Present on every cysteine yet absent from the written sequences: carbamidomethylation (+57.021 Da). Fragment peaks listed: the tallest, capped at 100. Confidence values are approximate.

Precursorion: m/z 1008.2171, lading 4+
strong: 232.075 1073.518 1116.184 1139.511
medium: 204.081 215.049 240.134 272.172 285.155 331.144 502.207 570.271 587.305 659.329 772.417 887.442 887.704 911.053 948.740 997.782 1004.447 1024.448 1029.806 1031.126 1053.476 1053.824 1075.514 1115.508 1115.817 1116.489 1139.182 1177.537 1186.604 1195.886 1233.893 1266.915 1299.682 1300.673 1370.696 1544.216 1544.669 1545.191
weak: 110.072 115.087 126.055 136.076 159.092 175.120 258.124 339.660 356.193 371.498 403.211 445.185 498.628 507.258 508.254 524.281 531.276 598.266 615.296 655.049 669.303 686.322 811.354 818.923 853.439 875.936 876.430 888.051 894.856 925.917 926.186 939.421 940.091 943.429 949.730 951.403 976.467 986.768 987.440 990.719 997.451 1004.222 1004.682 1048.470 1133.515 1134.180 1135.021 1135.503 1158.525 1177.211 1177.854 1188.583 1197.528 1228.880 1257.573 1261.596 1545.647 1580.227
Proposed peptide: ACVNGIAWAPHSSCHICTAADDHQALIWDIQQMPR (0.99)
Mods: only the fixed ones
Formula: C172H261N53O52S4
Monoisotopic mass: 4028.8291 Da
Mass error: +2.5 ppm
Bond coverage: 22 of 34
Source protein: DDB1- and CUL4-associated factor 7 (DCAF7, P61962)
Observed mass: 4028.839 Da
Residues whose order the peaks leave open: A1-C2, S12-I16, C17-D21, D22-A25
Assigned peaks: 110.072: Imm-H, 159.092: Imm-W, 175.120: y1, 204.081: a2, 232.075: b2, 258.124: int(AW), 272.172: y2, 285.155: int(NGI), 331.144: b3, 356.193: int(NGIA), 403.211: y3, 445.185: b4, 502.207: b5, 531.276: y4, 598.266: b6-NH3, 615.296: b6, 659.329: y5, 669.303: b7-NH3, 686.322: b7, 772.417: y6, 875.936: y14 2+, 876.430: y14 2+ isotope, 887.442: y7, 911.053: b25 3+, 943.429: b9, 948.740: b26 3+, 997.451: y25 3+, 997.782: y25 3+ isotope, 1029.806: y26 3+, 1048.470: b28 3+, 1053.476: y27 3+, 1073.518: y8, 1115.508: y28 3+, 1135.021: y19 2+, 1139.182: y29 3+, 1139.511: y29 3+ isotope, 1177.537: b11, 1186.604: y9, 1195.886: y31 3+, 1233.893: y32 3+, 1266.915: y33 3+, 1299.682: y10, 1544.216: y26 2+

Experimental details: The specimen is from Homo sapiens. Proteolytic enzyme: trypsin. The peptide ions were fragmented by HCD.